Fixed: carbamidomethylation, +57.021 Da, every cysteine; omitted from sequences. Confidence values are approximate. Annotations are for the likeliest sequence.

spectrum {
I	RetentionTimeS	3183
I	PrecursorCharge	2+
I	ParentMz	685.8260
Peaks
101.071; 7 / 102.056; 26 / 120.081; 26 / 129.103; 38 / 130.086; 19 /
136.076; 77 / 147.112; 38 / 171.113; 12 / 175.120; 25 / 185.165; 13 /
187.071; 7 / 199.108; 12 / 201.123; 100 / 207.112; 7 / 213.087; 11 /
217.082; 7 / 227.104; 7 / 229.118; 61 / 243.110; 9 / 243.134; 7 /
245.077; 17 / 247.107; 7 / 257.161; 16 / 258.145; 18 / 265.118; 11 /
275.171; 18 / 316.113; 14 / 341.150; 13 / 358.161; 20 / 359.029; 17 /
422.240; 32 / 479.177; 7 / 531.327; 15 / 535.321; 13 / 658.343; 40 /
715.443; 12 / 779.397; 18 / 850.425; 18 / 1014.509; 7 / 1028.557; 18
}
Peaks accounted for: 147.112: y1+; 275.171: y2+; 422.240: y3+; 535.321: y4+; 779.397: y6+; 850.425: y7+; 229.118: b2+; 358.161: b3+; 129.103: y1-H2O+; 130.086: y1-NH3+; 257.161: y2-H2O+; 258.145: y2-NH3+; 201.123: a2+; 187.071: int. AD; 217.082: int. DE-CO; 243.134: int. EI; 245.077: int. DE; 316.113: int. ADE; 479.177: int. EYAD; 101.071: immonium Q; 102.056: immonium E; 120.081: immonium F; 136.076: immonium Y
Matches:
  VEEYADEIFQK	firm
Modifications: none; Calculated mass: 1369.6402 Da; Explained intensity: 72%; Measured neutral mass: 1369.637 Da

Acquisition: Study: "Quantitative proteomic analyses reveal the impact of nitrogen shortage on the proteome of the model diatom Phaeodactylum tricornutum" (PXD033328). The analysed material came from Phaeodactylum tricornutum. Sample conditions: strain: Pt1 CCMP2561; material: cells; time: 7 days. Digestion: trypsin. Spectra were recorded on Q Exactive HF using HCD fragmentation.